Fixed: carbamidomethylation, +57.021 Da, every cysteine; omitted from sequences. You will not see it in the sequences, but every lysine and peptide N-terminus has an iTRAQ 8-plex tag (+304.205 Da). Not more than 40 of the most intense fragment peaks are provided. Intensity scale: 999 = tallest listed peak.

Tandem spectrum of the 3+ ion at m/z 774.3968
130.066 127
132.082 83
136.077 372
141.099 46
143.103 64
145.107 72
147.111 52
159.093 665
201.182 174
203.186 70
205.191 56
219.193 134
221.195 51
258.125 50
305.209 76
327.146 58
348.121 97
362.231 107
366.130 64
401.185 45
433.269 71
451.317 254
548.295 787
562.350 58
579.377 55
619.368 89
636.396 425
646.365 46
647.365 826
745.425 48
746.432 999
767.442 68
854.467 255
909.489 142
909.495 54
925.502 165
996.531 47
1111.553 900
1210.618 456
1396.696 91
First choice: GADVVYSDVWASMGQK
Posterior probability: 0.99
Modified residues: only the fixed ones
Elemental formula: C89[13C]14H161N25[15N]2O31S
Mass error: -12.8 ppm
Explained intensity: 83%
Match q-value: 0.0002
Species: Arachis hypogaea
Precursor neutral mass: 2320.169 Da
Fragment annotation: 746.432 = b5 | 1111.553 = b8 | 647.365 = b4 | 548.295 = b3 | 159.093 = Imm-W | 1210.618 = b9 | 636.396 = y3 | 136.077 = Imm-Y | 854.467 = y5 | 451.317 = y1 | 925.502 = y6 | 362.231 = b1 | 1396.696 = b10 | 619.368 = y3-NH3 | 305.209 = intact tag | 433.269 = b2 | 767.442 = y4 | 366.130 = int. YSD | 562.350 = y2-NH3 | 579.377 = y2 | 909.495 = b6 | 996.531 = b7

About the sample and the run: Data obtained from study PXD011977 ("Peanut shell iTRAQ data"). Organism of origin: Arachis hypogaea. Sample details: run type: fraction series; material: shell; extract: high-pH reversed-phase peptide fraction; itraq channels: mixed treatment conditions. The proteins were cleaved with trypsin. Run on TripleTOF 5600.